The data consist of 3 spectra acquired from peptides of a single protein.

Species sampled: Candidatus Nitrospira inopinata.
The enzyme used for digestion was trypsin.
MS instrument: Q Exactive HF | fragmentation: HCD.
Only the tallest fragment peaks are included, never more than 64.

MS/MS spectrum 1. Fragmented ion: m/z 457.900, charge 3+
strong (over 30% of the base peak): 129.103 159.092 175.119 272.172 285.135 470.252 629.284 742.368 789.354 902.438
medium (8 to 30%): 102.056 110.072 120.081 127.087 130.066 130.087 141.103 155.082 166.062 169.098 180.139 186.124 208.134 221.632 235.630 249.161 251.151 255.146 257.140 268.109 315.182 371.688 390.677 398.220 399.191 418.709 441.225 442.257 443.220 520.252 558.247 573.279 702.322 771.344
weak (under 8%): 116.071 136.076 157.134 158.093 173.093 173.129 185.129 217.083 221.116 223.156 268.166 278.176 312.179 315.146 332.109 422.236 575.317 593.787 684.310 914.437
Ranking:
1) GKFHLSEDWPR (firm, 99%)
Annotated peaks:
102.06 immonium E
110.07 immonium H
120.08 immonium F
158.09 y1-NH3+
159.09 immonium W
169.10 b2-NH3+
175.12 y1+
186.12 b2+
217.08 int SE
221.12 y3-NH3++
223.16 int HL-CO
235.63 b4++
251.15 int HL
255.15 y2-NH3+
257.14 int FH-CO
272.17 y2+
285.14 int FH
315.18 b3-H2O+
332.11 int SED
398.22 int FHL
441.23 y3-NH3+
442.26 a4+
470.25 b4+
520.25 y8++
573.28 y4+
593.79 y9++
684.31 y5-H2O+
702.32 y5+
771.34 y6-H2O+
789.35 y6+
902.44 y7+
914.44 b8+

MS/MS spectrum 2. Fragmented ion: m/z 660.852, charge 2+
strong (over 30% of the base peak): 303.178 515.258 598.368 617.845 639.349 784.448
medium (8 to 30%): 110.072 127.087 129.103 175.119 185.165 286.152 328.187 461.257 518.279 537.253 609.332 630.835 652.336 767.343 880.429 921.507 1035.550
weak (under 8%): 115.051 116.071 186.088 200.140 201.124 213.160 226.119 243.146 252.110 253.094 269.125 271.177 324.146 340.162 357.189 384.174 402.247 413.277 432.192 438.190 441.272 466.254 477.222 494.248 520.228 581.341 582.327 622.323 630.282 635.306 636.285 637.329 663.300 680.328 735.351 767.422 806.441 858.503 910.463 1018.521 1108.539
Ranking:
1) LVDILHDPDQR (firm, 99%)
Annotated peaks:
110.07 immonium H
175.12 y1+
185.17 a2+
213.16 b2+
286.15 y2-NH3+
303.18 y2+
328.19 b3+
384.17 y6++
413.28 a4+
441.27 b4+
515.26 y4+
630.28 y5+
652.34 precursor-NH3++
767.34 y6+
806.44 b7+
880.43 y7+
1018.52 b9+
1108.54 y9+

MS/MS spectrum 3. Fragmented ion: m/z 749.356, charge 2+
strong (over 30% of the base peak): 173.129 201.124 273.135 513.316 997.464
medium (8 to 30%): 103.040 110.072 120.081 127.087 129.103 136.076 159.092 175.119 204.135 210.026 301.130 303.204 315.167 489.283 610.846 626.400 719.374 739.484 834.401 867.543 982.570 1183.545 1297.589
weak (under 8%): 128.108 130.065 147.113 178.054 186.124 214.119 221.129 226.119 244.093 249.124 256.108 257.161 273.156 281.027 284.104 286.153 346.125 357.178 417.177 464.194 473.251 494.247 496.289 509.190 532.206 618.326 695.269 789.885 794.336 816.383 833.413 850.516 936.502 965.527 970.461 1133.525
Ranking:
1) TVNWYDTEWVGK (firm, 99%)
Annotated peaks:
129.10 y1-H2O+
136.08 immonium Y
147.11 y1+
159.09 immonium W
173.13 a2+
186.12 y2-H2O+
201.12 b2+
204.14 y2+
214.12 int VN
273.14 int NW-CO
286.15 int WV
301.13 int NW
303.20 y3+
315.17 b3+
346.13 int DTE
417.18 int TEW
464.19 int NWY
489.28 y4+
509.19 int YDTE
532.21 int DTEW
618.33 y5+
719.37 y6+
816.38 y7-H2O+
834.40 y7+
997.46 y8+
1183.55 y9+
1297.59 y10+

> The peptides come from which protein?
Ammonia monooxygenase, subunit B (amoB, A0A0S4KWM9).

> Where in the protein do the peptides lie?
TVNWYDTEWVGK (47-58), GKFHLSEDWPR (70-80), LVDILHDPDQR (377-387).

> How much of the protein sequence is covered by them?
34 out of 419 residues (8%).